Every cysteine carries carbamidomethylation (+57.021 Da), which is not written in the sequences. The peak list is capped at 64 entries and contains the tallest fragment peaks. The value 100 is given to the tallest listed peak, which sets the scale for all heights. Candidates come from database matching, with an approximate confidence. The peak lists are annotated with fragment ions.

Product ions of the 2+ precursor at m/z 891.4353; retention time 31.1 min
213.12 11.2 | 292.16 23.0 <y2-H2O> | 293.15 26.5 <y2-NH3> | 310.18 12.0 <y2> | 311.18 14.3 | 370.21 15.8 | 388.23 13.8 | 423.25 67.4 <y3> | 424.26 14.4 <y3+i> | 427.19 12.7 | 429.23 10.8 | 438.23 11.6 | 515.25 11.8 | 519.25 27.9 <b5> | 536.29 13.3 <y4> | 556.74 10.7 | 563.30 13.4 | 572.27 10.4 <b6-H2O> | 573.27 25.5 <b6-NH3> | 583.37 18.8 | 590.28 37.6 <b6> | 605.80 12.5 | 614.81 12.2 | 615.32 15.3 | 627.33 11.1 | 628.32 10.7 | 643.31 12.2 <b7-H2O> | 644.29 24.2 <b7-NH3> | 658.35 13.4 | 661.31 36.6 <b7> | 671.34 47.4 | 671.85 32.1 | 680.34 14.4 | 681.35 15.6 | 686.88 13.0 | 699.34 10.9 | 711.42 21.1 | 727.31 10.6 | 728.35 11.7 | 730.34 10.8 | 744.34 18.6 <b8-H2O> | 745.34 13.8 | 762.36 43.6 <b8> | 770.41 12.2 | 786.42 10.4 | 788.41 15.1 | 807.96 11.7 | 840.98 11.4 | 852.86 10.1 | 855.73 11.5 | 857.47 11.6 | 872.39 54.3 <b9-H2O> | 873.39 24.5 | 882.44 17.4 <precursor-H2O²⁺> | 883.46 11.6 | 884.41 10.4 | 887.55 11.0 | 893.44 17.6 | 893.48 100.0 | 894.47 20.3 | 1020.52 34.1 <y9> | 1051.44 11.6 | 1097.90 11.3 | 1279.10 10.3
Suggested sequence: TMTNAAATQPGTTILQY 90%
Mods: none
Chemical formula: C76H124N20O27S
Cleavages seen: 7 of 16
Species: Homo sapiens
Measured neutral mass: 1780.856 Da

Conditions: Material from Homo sapiens was analysed. Proteolysis was carried out with chymotrypsin. Run on timsTOF Pro 2. Fragments were measured at unit resolution, so match them within 0.5 m/z.